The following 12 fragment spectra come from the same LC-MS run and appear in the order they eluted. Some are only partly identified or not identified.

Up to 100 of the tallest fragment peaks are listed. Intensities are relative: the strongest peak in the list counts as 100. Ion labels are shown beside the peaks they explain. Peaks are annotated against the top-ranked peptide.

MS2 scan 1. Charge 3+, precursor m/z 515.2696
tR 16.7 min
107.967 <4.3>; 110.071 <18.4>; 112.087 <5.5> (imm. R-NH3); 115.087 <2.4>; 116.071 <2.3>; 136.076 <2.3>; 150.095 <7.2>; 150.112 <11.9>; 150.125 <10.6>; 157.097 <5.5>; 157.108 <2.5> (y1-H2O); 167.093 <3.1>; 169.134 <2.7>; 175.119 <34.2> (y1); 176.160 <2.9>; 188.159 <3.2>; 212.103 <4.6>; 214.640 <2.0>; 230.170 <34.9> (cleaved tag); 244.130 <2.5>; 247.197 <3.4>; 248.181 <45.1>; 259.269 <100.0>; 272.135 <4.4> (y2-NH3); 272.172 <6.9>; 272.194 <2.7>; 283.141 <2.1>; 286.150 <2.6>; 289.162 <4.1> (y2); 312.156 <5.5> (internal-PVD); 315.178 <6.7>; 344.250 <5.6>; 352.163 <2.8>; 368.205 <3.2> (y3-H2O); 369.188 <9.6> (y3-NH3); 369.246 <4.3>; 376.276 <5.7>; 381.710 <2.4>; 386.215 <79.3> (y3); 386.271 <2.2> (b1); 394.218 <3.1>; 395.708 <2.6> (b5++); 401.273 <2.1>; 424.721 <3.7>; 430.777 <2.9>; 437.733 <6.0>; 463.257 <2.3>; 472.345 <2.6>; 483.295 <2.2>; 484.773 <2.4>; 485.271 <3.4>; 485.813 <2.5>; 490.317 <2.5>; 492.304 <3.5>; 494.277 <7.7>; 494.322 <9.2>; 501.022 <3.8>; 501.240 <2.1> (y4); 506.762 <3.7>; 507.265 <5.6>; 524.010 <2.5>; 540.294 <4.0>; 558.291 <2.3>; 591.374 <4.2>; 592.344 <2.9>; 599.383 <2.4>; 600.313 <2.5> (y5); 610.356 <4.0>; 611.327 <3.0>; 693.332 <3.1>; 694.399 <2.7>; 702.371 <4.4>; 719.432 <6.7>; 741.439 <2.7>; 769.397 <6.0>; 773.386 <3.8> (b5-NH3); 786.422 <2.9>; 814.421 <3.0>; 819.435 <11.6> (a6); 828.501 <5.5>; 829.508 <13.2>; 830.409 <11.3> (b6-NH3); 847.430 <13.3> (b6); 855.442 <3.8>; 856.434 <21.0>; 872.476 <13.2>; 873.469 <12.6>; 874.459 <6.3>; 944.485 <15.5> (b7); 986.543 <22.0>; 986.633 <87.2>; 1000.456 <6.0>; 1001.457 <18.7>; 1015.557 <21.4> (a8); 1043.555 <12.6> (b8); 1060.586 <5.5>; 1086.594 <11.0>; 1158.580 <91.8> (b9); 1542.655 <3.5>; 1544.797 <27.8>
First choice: (tmt)-RP(ox)GSM(ox)GPVDPNR
Est. probability: 70%

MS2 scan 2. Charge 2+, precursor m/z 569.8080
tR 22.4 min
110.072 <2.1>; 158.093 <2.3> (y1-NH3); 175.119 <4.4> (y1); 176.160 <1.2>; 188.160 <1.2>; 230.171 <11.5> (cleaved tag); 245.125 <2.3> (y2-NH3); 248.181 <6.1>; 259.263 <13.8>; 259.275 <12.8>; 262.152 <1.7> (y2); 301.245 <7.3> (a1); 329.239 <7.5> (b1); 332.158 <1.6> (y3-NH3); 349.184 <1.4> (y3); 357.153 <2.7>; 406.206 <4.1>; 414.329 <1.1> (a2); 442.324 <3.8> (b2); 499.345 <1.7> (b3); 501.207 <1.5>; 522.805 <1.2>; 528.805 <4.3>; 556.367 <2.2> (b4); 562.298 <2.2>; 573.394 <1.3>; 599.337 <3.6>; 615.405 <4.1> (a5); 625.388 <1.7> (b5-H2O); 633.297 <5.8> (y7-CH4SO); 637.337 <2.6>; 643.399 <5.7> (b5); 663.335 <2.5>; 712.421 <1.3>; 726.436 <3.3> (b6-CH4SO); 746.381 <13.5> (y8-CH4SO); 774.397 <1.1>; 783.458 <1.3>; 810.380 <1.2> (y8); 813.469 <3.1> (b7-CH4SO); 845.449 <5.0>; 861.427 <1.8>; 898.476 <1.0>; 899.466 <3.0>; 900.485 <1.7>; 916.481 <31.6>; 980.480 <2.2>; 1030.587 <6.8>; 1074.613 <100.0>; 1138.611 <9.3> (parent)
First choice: (tmt)-VLGGSM(ox)SSR
Est. probability: 90%

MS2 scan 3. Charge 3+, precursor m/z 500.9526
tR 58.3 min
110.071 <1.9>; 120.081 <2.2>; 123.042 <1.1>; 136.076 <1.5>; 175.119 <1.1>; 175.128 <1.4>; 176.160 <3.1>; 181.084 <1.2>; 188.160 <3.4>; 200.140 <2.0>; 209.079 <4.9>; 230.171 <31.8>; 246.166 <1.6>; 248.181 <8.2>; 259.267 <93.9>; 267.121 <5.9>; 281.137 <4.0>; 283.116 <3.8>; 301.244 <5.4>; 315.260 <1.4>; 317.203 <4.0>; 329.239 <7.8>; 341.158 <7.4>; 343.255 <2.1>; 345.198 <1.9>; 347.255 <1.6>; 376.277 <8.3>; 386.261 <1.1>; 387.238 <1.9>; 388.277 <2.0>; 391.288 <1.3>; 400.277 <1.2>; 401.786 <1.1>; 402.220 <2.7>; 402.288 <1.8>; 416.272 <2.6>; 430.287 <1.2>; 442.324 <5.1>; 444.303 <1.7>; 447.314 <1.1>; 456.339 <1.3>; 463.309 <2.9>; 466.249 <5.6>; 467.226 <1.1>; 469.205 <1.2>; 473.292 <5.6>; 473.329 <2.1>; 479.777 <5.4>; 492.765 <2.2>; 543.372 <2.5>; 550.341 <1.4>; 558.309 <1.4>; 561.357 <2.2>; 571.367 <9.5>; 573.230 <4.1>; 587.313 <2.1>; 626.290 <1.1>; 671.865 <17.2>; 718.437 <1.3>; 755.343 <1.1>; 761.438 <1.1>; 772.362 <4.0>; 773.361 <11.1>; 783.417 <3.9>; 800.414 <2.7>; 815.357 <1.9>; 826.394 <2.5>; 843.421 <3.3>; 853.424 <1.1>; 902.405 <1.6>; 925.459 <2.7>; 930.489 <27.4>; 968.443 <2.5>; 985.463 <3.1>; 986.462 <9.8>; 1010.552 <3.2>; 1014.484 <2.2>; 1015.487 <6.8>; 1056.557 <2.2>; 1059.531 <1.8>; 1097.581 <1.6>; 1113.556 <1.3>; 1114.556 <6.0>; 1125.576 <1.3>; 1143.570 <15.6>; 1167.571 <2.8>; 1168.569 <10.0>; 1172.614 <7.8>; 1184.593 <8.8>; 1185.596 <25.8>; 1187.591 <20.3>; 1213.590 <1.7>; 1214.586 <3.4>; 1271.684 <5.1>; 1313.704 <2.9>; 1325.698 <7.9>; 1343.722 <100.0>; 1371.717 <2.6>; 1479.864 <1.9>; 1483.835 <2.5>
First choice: no peptide assigned

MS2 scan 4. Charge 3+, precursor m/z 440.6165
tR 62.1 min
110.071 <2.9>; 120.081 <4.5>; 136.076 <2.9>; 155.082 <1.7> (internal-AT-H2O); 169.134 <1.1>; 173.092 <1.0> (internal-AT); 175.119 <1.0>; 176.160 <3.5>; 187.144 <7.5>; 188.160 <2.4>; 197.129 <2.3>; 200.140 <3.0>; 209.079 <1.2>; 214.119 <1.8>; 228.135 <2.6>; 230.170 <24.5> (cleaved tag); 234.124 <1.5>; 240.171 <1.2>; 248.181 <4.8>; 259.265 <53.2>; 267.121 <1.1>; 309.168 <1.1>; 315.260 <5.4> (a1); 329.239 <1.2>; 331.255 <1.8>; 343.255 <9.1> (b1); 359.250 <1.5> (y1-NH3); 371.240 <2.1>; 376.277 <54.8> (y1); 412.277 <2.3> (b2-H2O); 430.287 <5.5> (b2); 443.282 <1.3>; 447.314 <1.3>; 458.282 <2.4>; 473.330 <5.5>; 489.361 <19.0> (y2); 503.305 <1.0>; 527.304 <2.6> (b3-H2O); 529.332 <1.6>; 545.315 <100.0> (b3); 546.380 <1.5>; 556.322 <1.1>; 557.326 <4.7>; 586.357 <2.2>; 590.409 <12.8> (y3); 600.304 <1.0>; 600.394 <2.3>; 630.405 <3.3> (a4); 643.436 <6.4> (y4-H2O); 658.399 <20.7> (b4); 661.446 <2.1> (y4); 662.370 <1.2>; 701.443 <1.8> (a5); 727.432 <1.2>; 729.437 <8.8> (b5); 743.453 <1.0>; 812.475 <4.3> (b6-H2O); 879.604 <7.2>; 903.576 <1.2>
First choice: (tmt)-LSDIATIK(tmt) via the M+1 peak
Est. probability: 99%

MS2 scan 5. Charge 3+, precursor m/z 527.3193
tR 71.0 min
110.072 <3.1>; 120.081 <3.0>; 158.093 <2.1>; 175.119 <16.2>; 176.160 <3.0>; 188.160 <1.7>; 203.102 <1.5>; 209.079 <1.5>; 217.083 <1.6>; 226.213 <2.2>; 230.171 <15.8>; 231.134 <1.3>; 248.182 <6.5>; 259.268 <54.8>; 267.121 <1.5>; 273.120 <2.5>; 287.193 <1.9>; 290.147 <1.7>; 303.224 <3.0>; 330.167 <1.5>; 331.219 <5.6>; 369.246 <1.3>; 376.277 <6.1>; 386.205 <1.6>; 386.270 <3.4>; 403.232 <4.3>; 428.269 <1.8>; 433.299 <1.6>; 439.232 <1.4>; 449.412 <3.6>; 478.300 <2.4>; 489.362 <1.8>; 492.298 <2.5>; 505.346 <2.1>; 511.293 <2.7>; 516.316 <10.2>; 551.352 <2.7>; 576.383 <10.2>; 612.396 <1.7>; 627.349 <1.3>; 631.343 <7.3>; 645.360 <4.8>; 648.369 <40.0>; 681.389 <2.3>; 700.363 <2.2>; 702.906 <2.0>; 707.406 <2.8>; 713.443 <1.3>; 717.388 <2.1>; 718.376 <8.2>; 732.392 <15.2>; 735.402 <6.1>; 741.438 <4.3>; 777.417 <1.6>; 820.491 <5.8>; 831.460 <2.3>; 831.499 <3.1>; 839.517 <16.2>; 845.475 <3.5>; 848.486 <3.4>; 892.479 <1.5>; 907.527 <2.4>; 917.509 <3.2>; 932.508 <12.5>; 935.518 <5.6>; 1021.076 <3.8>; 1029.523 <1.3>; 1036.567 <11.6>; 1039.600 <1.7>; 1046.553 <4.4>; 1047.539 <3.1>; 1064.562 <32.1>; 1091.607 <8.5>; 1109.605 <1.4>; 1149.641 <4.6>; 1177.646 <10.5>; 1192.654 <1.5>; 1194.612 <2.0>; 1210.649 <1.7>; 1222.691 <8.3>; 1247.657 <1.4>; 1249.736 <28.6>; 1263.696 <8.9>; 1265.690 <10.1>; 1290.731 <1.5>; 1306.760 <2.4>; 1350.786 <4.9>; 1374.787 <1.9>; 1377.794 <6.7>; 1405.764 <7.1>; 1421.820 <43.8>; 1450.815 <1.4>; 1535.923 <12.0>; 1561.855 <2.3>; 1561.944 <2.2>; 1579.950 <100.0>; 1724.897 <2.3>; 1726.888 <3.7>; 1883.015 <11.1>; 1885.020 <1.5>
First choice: none found

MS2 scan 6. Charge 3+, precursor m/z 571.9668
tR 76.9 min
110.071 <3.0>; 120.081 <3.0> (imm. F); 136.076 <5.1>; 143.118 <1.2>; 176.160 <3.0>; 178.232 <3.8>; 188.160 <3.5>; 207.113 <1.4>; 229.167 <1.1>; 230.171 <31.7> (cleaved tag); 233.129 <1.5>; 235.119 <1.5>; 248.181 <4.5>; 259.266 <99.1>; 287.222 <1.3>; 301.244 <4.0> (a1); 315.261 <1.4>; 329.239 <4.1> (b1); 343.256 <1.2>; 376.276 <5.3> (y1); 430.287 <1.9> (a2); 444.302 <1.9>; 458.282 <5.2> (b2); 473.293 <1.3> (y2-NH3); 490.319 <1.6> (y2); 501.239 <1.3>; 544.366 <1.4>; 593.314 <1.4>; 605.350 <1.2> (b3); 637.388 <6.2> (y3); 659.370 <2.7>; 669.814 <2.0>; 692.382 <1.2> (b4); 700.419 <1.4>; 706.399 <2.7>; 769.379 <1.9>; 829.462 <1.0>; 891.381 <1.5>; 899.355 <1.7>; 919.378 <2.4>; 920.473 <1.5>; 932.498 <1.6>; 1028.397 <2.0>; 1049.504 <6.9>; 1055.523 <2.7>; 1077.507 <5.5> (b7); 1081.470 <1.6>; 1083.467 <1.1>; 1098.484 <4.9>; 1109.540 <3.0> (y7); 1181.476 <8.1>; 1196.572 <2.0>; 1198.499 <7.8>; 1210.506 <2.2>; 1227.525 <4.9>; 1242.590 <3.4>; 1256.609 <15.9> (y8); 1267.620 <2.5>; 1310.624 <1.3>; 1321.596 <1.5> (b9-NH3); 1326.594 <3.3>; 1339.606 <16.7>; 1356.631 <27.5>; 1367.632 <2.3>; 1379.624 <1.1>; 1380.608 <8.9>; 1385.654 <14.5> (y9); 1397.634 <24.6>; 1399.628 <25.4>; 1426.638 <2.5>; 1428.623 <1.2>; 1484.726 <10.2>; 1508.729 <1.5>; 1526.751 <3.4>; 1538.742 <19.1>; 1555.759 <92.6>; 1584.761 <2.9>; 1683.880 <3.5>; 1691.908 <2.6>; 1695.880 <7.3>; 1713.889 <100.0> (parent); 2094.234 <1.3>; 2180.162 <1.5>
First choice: (tmt)-VEFSSFEFNK(tmt) with a sodium ion in place of a proton (+21.982 Da) (unlocalised)
Est. probability: 40%

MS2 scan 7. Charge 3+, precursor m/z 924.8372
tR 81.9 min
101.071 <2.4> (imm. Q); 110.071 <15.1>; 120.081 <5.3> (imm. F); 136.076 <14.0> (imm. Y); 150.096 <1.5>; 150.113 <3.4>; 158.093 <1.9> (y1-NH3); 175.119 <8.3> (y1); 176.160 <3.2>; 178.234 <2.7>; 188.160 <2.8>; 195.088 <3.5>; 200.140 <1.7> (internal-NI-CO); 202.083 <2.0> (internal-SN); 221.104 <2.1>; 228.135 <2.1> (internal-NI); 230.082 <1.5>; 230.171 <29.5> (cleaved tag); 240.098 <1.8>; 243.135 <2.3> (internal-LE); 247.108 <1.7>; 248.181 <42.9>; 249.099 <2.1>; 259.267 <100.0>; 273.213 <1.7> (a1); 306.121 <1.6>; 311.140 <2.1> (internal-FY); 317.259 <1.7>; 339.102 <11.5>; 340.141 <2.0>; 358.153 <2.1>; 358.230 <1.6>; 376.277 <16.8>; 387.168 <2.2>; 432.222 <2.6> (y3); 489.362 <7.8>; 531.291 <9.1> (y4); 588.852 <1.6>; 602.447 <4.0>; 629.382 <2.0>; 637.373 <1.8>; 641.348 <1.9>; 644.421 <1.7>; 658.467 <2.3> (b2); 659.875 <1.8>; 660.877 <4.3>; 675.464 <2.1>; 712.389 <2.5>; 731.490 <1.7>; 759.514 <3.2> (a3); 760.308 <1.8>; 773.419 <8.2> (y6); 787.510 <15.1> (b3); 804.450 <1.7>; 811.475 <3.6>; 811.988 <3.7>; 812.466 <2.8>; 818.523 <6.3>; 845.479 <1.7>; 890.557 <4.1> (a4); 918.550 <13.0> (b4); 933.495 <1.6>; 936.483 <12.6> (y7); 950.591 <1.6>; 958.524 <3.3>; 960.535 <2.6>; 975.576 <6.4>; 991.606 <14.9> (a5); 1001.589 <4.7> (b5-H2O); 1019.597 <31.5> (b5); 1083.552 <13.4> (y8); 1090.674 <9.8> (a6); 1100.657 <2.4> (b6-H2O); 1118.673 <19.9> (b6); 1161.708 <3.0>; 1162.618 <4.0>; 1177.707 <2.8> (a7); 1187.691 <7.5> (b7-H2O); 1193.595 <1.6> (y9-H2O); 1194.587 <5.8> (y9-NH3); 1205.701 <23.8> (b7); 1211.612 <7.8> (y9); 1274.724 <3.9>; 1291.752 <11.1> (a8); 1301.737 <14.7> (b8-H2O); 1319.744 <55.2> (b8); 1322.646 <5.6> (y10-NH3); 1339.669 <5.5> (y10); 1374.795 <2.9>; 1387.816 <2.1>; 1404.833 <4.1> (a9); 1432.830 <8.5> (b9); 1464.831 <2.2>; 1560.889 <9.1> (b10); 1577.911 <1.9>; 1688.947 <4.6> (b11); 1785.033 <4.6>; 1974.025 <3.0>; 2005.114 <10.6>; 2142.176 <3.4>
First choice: (tmt)-AK(tmt)EMTVSNIQQFYLEVQER via the M+1 peak
Est. probability: 99%

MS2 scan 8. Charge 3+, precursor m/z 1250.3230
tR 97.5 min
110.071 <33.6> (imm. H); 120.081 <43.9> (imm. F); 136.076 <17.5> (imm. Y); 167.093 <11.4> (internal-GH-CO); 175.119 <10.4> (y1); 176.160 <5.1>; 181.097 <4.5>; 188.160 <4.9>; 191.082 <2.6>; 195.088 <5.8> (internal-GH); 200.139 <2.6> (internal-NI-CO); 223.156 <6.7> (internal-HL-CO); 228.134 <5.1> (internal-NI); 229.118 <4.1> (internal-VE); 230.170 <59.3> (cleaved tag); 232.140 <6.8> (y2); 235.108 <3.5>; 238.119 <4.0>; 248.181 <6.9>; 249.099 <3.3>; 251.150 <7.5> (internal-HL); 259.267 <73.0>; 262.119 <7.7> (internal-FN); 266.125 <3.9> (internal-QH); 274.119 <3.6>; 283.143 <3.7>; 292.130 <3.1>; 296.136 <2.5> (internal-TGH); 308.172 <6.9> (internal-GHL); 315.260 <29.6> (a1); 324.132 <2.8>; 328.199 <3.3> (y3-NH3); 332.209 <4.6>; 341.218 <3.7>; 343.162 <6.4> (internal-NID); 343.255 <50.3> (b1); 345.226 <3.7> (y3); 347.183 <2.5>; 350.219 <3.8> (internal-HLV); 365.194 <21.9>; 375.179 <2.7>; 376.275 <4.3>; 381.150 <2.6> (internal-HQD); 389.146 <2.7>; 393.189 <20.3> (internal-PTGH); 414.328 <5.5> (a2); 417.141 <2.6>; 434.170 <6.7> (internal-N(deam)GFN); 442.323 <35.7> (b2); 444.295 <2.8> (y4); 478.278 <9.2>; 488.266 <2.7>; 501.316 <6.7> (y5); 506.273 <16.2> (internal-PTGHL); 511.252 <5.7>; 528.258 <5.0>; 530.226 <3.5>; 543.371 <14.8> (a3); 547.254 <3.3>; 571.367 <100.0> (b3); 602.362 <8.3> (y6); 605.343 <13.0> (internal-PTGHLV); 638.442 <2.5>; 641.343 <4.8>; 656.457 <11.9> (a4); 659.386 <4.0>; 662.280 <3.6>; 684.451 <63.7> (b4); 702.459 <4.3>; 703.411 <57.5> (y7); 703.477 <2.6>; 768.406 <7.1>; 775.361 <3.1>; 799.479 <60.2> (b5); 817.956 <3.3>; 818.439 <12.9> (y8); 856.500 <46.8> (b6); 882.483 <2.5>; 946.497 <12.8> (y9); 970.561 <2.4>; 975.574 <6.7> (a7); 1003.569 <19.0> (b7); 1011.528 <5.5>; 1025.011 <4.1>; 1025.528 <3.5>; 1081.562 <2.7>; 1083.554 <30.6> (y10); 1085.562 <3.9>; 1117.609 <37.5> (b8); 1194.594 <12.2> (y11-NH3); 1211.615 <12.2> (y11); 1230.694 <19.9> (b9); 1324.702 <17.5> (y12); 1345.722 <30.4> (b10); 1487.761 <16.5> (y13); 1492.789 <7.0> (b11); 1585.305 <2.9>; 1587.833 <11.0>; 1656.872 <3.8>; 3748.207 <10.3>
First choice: (tmt)-IVEIN(deam)GFNIDFYPTGHLVYIQHQDTTGVIGR via the M+2 peak
Est. probability: 90%

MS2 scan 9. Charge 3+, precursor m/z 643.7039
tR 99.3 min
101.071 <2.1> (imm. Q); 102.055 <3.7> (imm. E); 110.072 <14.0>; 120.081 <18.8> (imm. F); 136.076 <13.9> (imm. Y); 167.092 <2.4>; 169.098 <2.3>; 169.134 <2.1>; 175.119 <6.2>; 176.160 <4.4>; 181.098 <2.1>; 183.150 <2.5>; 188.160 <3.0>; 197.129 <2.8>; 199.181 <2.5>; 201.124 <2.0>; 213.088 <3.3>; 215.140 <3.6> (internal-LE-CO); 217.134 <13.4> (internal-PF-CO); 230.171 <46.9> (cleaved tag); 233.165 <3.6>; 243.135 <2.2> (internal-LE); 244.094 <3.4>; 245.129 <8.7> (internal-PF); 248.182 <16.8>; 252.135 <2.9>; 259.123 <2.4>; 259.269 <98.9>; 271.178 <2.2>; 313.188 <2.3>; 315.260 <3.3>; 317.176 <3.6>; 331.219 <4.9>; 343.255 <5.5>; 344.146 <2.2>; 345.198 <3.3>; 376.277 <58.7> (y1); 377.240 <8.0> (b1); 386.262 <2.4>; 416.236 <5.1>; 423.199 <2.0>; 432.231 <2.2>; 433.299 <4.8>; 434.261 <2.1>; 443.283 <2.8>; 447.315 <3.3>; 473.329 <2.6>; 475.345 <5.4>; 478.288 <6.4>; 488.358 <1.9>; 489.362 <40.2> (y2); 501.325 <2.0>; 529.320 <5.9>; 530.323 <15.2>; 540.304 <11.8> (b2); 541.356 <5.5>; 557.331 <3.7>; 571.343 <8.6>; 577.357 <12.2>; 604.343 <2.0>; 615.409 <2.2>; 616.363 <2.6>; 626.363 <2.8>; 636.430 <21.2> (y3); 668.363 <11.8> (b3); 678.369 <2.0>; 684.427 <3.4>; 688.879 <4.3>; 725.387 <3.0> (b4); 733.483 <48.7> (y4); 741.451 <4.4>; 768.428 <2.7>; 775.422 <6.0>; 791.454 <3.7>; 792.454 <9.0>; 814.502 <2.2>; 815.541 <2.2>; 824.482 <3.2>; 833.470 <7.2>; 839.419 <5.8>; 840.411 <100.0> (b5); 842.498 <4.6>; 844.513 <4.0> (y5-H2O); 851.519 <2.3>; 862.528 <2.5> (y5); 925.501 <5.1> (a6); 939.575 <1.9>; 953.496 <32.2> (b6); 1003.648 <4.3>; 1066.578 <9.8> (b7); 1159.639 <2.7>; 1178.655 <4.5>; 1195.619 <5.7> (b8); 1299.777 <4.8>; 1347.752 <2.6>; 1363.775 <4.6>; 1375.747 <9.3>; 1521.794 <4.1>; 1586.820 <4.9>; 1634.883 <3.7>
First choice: (tmt)-FYQGDLLEPFIK(tmt) via the M+1 peak
Est. probability: 99%

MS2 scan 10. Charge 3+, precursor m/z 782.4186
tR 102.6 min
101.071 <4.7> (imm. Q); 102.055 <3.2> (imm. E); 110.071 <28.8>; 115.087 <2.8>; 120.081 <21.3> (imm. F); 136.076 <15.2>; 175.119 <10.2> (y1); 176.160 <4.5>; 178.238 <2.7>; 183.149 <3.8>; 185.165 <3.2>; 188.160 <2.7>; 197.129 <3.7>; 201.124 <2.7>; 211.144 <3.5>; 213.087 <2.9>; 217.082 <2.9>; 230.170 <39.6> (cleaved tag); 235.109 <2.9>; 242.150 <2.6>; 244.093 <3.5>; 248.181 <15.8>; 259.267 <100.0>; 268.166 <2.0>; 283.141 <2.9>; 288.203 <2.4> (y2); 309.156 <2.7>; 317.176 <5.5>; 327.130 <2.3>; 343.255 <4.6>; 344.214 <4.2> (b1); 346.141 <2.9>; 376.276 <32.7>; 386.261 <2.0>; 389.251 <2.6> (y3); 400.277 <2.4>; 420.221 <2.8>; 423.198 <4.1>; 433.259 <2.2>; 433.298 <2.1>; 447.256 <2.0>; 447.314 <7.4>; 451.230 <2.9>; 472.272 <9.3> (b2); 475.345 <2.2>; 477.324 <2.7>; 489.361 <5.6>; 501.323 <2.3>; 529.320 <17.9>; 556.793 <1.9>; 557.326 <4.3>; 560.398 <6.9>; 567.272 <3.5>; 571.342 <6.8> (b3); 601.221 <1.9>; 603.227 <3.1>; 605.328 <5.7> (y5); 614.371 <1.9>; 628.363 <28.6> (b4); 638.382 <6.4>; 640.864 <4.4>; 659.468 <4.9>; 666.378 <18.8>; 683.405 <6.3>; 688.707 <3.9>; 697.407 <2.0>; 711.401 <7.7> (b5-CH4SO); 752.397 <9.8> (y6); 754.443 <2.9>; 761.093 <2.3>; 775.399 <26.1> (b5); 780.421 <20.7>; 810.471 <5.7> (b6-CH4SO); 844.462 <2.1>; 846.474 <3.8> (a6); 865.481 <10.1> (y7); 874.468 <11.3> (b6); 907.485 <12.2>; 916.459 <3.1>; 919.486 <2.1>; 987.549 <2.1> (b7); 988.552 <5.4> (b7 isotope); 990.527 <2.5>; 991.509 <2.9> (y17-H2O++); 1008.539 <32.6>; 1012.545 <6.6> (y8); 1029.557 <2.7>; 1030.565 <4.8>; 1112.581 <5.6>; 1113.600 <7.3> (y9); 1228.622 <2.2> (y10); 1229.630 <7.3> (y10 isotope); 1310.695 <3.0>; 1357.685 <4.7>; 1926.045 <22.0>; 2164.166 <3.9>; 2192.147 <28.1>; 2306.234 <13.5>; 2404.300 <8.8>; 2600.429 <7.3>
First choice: (tmt)-NQVGM(ox)VLQDTFLFSETIR via the M+2 peak
Est. probability: 95%

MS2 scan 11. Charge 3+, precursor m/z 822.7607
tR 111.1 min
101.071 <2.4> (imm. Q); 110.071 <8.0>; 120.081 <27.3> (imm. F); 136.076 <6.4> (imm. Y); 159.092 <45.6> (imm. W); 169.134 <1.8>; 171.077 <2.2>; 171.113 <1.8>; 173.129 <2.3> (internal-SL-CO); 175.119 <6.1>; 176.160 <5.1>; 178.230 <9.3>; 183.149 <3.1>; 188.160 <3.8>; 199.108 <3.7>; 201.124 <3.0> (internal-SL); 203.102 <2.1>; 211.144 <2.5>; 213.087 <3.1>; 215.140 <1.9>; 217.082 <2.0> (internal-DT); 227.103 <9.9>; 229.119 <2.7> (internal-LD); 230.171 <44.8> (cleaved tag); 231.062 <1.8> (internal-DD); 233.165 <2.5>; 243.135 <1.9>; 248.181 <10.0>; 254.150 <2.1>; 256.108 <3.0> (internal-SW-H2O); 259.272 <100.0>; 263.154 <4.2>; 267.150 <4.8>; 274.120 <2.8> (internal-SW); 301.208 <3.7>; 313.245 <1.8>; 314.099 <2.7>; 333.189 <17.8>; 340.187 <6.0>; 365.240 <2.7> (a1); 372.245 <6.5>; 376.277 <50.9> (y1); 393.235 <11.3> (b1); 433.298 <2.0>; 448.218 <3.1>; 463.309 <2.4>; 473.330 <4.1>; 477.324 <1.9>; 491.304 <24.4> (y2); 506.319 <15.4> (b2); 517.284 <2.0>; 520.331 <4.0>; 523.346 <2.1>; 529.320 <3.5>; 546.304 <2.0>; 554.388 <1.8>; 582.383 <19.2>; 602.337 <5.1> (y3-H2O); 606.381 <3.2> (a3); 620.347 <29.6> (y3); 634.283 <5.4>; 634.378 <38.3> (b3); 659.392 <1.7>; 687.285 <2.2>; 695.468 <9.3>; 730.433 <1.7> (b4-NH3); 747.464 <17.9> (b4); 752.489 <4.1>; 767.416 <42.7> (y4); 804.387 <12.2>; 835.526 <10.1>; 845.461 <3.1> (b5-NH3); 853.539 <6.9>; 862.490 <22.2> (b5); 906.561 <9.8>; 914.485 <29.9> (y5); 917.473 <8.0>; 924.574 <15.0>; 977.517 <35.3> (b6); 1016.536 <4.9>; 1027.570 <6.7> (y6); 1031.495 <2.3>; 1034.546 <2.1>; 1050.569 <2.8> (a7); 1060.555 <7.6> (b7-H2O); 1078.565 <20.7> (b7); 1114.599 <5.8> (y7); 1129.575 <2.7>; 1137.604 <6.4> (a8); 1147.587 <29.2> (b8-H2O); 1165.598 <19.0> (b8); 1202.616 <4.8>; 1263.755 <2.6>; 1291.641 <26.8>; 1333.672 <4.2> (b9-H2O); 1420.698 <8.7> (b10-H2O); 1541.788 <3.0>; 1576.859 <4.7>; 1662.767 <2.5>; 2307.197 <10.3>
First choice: (tmt)-YLQLDDTSWSLFFEDK(tmt) via the M+1 peak
Est. probability: 99%

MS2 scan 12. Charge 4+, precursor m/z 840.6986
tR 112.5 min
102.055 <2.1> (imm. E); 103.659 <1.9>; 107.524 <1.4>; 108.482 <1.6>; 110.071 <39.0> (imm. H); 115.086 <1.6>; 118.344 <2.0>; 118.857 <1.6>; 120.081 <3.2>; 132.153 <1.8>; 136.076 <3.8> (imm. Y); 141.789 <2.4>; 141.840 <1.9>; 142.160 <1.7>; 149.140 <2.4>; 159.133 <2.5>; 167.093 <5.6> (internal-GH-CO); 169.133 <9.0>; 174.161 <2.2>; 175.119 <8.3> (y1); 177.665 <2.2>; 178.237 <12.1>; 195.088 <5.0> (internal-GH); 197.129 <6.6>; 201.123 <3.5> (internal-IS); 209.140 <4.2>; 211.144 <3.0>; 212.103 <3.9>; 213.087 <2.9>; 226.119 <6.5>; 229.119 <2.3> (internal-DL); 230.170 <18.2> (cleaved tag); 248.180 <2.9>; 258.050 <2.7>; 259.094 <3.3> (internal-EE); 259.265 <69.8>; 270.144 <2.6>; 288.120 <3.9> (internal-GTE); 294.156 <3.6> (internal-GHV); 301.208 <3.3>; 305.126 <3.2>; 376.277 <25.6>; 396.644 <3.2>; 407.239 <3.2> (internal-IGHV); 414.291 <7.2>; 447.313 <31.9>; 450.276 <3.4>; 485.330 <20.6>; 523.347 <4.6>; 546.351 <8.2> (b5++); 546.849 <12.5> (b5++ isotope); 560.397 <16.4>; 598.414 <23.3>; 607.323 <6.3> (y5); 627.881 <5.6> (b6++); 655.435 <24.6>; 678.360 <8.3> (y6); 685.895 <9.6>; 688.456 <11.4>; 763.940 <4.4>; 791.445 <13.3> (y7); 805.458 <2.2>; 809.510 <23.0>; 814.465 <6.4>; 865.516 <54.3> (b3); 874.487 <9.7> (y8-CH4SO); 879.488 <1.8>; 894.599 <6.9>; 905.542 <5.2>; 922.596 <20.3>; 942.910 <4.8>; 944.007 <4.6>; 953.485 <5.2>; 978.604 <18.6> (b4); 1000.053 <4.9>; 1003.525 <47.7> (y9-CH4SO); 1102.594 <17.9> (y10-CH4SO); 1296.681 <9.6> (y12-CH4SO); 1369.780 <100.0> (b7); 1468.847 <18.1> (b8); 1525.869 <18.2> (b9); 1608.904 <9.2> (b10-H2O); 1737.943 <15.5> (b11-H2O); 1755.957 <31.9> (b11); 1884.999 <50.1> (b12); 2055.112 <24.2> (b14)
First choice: (tmt)-YK(tmt)DLLYDVGTEEIGHVEM(ox)LATMISR via the M+2 peak
Est. probability: 99%

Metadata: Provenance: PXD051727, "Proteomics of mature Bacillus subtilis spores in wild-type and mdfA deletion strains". The biological material was derived from Bacillus subtilis PY79. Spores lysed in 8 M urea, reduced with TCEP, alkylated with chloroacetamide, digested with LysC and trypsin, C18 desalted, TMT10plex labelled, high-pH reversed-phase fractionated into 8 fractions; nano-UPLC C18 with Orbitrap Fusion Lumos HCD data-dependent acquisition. Conditions of this sample: strain: PY79; material: mature spores; extract: high pH reversed-phase peptide fraction; fraction: 5. Protein cleavage by trypsin.